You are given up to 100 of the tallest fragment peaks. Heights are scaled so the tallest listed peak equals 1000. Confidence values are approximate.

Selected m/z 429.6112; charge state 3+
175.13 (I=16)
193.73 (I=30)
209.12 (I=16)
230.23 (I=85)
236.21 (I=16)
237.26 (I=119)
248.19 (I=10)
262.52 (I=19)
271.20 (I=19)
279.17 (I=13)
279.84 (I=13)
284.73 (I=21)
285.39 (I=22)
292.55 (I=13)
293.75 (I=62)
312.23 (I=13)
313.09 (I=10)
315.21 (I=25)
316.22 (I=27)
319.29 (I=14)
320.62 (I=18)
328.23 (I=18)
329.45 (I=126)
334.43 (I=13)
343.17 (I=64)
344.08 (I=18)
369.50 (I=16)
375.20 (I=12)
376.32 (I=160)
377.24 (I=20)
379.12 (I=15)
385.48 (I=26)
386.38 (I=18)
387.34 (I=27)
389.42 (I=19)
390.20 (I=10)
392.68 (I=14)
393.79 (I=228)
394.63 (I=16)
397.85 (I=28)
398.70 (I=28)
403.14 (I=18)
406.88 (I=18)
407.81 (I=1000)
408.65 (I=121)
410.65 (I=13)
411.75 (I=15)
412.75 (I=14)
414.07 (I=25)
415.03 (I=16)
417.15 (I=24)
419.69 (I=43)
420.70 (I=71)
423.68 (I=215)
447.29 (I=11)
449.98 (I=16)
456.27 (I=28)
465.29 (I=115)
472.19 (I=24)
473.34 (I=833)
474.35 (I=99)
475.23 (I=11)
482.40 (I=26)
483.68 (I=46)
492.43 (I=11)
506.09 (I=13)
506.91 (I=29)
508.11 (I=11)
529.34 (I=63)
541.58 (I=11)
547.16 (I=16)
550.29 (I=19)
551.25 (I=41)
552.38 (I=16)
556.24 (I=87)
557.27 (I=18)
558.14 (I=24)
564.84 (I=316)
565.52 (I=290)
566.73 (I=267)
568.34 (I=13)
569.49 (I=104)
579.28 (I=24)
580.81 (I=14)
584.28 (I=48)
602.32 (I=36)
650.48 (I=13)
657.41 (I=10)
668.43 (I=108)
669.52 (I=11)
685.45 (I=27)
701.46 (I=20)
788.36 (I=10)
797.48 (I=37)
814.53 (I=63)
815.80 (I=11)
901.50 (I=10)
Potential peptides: {"[+229.1629]-RISVEPK[+229.1629]": "confident"}
Mods: a TMT 6/10/11-plex tag on the N-terminus and a TMT 6/10/11-plex tag on K7 | Molecular formula: C52[13C]8H105N13[15N]2O15 | Theoretical neutral mass: 1285.8124 Da | Error: -0.5 ppm | Matched intensity: 48% | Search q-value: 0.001 | Measured neutral mass: 1285.812 Da
Labelled peaks: 193.73 is b1++, 237.26 is y2++, 293.75 is b3++, 376.32 is y1, 377.24 is y1 iso1, 407.81 is b5++, 423.68 is parent-H2O+++, 473.34 is y2, 474.35 is y2 iso1, 482.40 is b2-NH3, 569.49 is b3-NH3, 602.32 is y3, 668.43 is b4-NH3, 669.52 is b4-NH3 iso1, 685.45 is b4, 701.46 is y4, 814.53 is b5

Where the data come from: Taxon: Paratrimastix pyriformis. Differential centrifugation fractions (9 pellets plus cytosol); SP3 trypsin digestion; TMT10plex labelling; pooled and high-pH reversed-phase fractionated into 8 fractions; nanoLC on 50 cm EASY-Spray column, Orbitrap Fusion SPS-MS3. The sample: material: cells; tmt channels: differential centrifugation subcellular fractions (LOPIT). Proteins were digested with trypsin. The fragmentation method was CID, and the measurements were made on Orbitrap Fusion. Fragments were measured at unit resolution, so match them within 0.5 m/z.